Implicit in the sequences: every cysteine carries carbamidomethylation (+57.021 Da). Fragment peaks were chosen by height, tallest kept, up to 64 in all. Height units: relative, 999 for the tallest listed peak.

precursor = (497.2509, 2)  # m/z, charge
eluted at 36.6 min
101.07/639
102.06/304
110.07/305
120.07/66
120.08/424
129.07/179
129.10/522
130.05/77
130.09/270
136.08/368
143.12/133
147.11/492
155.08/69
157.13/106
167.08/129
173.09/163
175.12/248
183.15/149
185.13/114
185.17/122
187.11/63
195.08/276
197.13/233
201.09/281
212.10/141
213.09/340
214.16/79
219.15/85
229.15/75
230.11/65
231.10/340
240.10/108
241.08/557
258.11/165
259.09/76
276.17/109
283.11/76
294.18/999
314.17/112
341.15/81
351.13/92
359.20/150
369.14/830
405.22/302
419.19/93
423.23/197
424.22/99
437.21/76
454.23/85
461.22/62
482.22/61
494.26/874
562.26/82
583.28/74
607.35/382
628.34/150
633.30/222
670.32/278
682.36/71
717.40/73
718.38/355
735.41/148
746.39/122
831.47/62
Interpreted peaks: 147.11 is y1 +K, 294.18 is y2 +F, 423.23 is y3 +E, 494.26 is y4 +A, 607.35 is y5 +I, 735.41 is y6 +Q, 259.09 is b2 +EE, 129.10 is y1-H2O, 130.09 is y1-NH3, 276.17 is y2-H2O, 405.22 is y3-H2O, 718.38 is y6-NH3, 359.20 is y6-H2O++, 241.08 is b2-H2O, 369.14 is b3-H2O, 482.22 is b4-H2O, 102.06 is a1, 231.10 is a2, 157.13 is internal IA-CO, 173.09 is internal AE-CO, 185.13 is internal IA, 201.09 is internal AE, 230.11 is internal EQ-CO, 240.10 is internal EQ-H2O, 258.11 is internal EQ, 314.17 is internal IAE, 101.07 is immonium Q, 120.08 is immonium F
Peptide: EEQIAEFK - almost certain, 99%
Modifications: none
Formula: C44H68N10O16
Bond coverage: 6 of 7
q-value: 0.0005
Protein match: Calmodulin-1 (CALM1, P0DP23)
Precursor neutral mass: 992.487 Da
Cleavage: one end was not made by the enzyme

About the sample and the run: Sample species: Homo sapiens. Recorded for this sample: strain: SK-MEL-103; material: cells; treatment: bait: FLAG-S-NRAS Q61R; extract: tandem affinity purification (anti-FLAG then S-protein). Proteolysis was carried out with trypsin. Data were collected with HCD fragmentation on Q Exactive.